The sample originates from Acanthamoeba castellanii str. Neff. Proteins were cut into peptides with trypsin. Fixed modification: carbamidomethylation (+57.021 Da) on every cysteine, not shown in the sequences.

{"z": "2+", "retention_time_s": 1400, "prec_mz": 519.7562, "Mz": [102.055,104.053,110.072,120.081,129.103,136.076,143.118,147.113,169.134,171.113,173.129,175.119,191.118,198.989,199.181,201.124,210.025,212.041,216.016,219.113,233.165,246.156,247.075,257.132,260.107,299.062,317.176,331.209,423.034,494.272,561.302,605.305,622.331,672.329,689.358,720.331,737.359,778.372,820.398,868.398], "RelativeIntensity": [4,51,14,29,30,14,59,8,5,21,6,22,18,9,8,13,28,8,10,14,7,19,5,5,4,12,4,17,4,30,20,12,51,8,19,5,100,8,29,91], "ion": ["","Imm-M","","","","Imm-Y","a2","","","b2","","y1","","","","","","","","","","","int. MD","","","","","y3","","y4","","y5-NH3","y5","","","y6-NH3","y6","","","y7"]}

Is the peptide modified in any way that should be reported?
Nope.

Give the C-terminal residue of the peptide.
R, that is, arginine.

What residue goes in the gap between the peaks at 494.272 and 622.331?
The peaks are 128.059 apart, matching glutamine (Q) with residue mass 128.059.

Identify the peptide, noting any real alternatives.
GLMDQYGVR [almost certain]

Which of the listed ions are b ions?
b2.